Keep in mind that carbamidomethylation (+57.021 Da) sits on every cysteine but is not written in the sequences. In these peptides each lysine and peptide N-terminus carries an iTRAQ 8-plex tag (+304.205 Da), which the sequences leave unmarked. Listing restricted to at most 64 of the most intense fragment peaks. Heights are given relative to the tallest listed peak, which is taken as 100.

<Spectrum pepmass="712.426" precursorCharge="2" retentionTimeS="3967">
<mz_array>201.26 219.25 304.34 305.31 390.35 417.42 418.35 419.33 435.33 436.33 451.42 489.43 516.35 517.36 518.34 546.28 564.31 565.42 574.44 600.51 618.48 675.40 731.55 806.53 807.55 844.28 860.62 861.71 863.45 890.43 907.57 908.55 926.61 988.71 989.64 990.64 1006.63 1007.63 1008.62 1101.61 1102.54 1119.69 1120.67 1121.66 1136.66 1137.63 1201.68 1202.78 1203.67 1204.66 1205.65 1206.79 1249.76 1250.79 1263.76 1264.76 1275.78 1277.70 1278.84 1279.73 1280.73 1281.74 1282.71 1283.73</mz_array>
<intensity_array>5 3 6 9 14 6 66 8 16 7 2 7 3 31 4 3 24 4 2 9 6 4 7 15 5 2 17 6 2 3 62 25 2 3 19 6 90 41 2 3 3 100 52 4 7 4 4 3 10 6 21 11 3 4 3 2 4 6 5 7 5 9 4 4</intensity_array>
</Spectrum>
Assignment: LVTLEEFLR
Confidence: 0.99
PTMs: only the fixed ones; Chemical formula: C59[13C]7H110N15[15N]O18; Calculated monoisotopic mass: 1422.8389 Da; Share of listed intensity explained: 61%; Backbone bonds with an ion: 8 of 8; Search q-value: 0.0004; Protein: Nucleobindin-2 (Nucb2, Q9JI85)
Fragment annotation:
390.35  a(1)+
418.35  b(1)+
419.33  b(1)+ M+1
435.33  y(3)+
489.43  a(2)+
517.36  b(2)+
518.34  b(2)+ M+1
546.28  y(4)-H2O+
564.31  y(4)+
565.42  y(4)+ M+1
600.51  b(3)-H2O+
618.48  b(3)+
675.40  y(5)-H2O+
731.55  b(4)+
806.53  y(6)+
807.55  y(6)+ M+1
860.62  b(5)+
861.71  b(5)+ M+1
890.43  y(7)-NH3+
907.57  y(7)+
908.55  y(7)+ M+1
989.64  b(6)+
990.64  b(6)+ M+1
1006.63  y(8)+
1007.63  y(8)+ M+1
1136.66  b(7)+
1137.63  b(7)+ M+1
1249.76  b(8)+

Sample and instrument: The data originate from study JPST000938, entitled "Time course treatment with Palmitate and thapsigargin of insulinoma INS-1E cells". This one is from Rattus rattus. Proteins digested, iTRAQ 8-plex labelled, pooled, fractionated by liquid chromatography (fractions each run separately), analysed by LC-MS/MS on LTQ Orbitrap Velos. Conditions of this sample: material: INS-1E insulinoma cells; strain: INS-1E. Proteins were cut into peptides with trypsin. MS2 spectra: CID, acquired on LTQ Orbitrap Velos. Fragment tolerance: 0.5 m/z.